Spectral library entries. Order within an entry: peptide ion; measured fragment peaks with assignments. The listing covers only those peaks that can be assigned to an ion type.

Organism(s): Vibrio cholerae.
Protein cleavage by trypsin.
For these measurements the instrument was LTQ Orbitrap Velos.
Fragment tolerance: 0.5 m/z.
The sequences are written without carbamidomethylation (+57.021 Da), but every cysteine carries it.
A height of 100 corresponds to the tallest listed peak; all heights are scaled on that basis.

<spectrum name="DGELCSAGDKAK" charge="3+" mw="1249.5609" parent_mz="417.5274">
<mass>172.9 284.0 302.0 338.6 397.0 409.8 475.3 540.2 568.4 589.2</mass>
<intensity>6 12 8 11 8 12 100 22 7 3</intensity>
<ion>"b2" "b3-H2O" "b3" "y7^2" "b4-H2O" "y8-H2O^2" "y9^2" "y10^2" "y11^2" "y6"</ion>
</spectrum>
Confidence: 99%

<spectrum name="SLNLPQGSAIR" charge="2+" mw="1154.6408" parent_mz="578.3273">
<mass>201.0 288.1 315.1 359.1 364.6 400.1 410.1 411.2 428.1 478.3 503.2 569.2 653.3 728.3 729.2 841.4 842.4 955.4 956.5 981.4 982.4</mass>
<intensity>2 2 19 2 8 13 3 5 35 19 4 13 3 100 35 8 3 10 4 3 1</intensity>
<ion>"b2" "y2" "b3" "y3" "y7^2" "a4" "b4-H2O" "b4-NH3" "b4" "y9^2" "y5" "parent-H2O^2" "b6" "y7" "y7+i" "y8" "y8+i" "y9" "y9+i" "b10" "b10+i"</ion>
</spectrum>
Confidence: 99%

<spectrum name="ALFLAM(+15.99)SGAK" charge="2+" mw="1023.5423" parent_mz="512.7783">
<mass>157.1 185.1 218.1 275.1 332.1 362.2 417.2 420.8 445.2 446.2 488.3 503.9 580.2 581.2 663.3 664.3 693.3 694.3 750.4 807.4 808.5 840.4 841.4 878.4 879.3</mass>
<intensity>6 10 2 2 19 7 7 100 32 4 7 20 49 9 6 2 30 8 3 3 2 52 16 5 3</intensity>
<ion>"a2" "b2" "y2" "y3" "b3" "y4" "a4" "y8^2" "b4" "b4+i" "a5" "parent-H2O^2" "y6" "y6+i" "b6" "b6+i" "y7" "y7+i" "b7" "b8" "b8+i" "y8" "y8+i" "b9" "b9+i"</ion>
</spectrum>
Confidence: 99%